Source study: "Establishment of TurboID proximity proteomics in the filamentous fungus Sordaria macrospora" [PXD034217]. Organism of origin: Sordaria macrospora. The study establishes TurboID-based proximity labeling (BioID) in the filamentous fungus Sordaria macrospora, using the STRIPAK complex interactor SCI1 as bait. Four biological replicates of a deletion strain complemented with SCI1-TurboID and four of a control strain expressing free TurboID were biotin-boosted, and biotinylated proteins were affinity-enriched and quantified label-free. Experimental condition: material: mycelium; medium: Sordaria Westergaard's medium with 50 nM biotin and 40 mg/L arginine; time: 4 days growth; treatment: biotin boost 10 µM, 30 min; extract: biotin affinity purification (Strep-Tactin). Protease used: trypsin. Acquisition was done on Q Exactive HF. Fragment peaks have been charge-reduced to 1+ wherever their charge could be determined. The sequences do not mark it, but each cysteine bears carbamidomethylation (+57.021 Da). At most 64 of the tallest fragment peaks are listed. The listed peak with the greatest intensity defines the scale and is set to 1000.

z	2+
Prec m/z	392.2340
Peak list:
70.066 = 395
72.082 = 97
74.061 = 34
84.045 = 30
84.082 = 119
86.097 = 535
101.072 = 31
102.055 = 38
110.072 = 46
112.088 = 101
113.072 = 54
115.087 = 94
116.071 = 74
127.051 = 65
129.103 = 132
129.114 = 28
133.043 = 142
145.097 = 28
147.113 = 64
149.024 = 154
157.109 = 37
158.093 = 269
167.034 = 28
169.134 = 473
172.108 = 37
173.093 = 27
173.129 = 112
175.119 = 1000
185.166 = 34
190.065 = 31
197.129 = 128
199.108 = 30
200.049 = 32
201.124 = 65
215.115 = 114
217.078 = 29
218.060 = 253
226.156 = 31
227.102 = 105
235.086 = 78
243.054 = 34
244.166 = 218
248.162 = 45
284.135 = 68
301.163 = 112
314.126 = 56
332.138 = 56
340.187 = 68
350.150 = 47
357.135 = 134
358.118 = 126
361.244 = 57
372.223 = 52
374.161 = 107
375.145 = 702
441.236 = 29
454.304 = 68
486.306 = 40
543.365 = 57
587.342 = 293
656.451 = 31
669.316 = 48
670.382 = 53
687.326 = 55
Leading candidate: LSEPLPK [35%] / other [65%]
Neutral mass: 782.453 Da
What each peak is:
147.113	y1
244.166	y2
454.304	y4
670.382	y6
201.124	b2
129.103	y1-H2O
226.156	y2-H2O
173.129	a2
70.066	immonium P
84.045	immonium E-H2O
84.082	immonium K-NH3
86.097	immonium L/I
102.055	immonium E